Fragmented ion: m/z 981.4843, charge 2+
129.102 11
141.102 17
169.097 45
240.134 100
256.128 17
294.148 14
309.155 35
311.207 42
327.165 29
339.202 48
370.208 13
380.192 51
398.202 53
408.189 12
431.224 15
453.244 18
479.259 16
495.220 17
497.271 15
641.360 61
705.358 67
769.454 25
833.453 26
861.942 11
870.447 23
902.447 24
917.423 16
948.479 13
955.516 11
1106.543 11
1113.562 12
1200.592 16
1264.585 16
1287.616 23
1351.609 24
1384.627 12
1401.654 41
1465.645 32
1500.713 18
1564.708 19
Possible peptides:
* SAPAAVNSSASADKPLSNM[+15.9949]K [0.99]
Chemical formula: C80H136N24O31S
Error: +0.8 ppm
Matched intensity: 68%
Bonds covered: 12 of 19
Measured neutral mass: 1960.954 Da
Interpreted peaks:
294.148 → y2
408.189 → y3
495.220 → y4
705.358 → y6
833.453 → y7
948.479 → y8
1106.543 → y10
902.447 → y18(2+)
256.128 → b3
327.165 → b4
398.202 → b5
497.271 → b6
129.102 → y1-H2O
431.224 → y4-CH4SO
641.360 → y6-CH4SO
769.454 → y7-CH4SO
955.516 → y9-CH4SO
870.447 → y18-CH4SO(2+)
309.155 → b4-H2O
380.192 → b5-H2O
479.259 → b6-H2O
370.208 → a5
240.134 → internal APA
339.202 → internal PAAV
453.244 → internal PAAVN

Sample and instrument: Origin (species): Homo sapiens. Proteins from tissues or cells fractionated by SDS-PAGE (gel bands) or tryptic peptides fractionated by basic pH reversed-phase chromatography; fractions analysed by LC-MS/MS on LTQ Orbitrap Velos or Elite with high-resolution MS and MS/MS. Experimental condition: clinical group: histologically normal; time: fetal; material: liver; extract: basic reversed-phase peptide fractionation; method: basic reversed-phase fractionation, LTQ Orbitrap Elite; fraction: 33. Fragment ions were generated by HCD.